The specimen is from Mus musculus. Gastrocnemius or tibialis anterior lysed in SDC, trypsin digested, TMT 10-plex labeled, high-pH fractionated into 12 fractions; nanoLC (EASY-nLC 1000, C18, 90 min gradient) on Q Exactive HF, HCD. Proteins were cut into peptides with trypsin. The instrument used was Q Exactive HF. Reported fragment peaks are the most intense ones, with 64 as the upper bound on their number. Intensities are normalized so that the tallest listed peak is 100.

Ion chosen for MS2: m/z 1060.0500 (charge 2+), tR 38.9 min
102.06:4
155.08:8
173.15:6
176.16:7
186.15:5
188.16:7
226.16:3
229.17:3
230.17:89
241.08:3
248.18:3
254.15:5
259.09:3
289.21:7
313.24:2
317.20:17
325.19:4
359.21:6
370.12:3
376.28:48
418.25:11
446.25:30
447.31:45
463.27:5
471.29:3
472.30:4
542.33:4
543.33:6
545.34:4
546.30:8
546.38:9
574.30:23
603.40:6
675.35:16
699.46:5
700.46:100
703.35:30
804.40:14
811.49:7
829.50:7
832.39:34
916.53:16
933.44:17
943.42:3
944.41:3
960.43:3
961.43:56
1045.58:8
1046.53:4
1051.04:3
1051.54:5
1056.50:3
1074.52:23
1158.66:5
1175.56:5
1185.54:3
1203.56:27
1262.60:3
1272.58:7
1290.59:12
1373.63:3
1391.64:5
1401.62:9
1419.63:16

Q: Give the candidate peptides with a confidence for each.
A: [+229.1629]-SEQEEELESEPGVAK[+229.1629] 99%

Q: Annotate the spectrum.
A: 376.28 = y1 | 447.31 = y2 | 546.38 = y3 | 603.40 = y4 | 700.46 = y5 | 829.50 = y6 | 916.53 = y7 | 1045.58 = y8 | 1158.66 = y9 | 317.20 = b1 | 446.25 = b2 | 574.30 = b3 | 703.35 = b4 | 832.39 = b5 | 961.43 = b6 | 1074.52 = b7 | 1203.56 = b8 | 1290.59 = b9 | 1419.63 = b10 | 811.49 = y6-H2O | 943.42 = b6-H2O | 944.41 = b6-NH3 | 1056.50 = b7-H2O | 1185.54 = b8-H2O | 1272.58 = b9-H2O | 1401.62 = b10-H2O | 289.21 = a1 | 418.25 = a2 | 546.30 = a3 | 675.35 = a4 | 804.40 = a5 | 933.44 = a6 | 1046.53 = a7 | 1175.56 = a8 | 1262.60 = a9 | 1391.64 = a10 | 1051.04 = parent-H2O^2 | 1051.54 = parent-NH3^2 | 155.08 = int PG | 241.08 = int EE-H2O | 254.15 = int PGV | 259.09 = int EE | 325.19 = int PGVA | 102.06 = immonium E | 230.17 = intact tag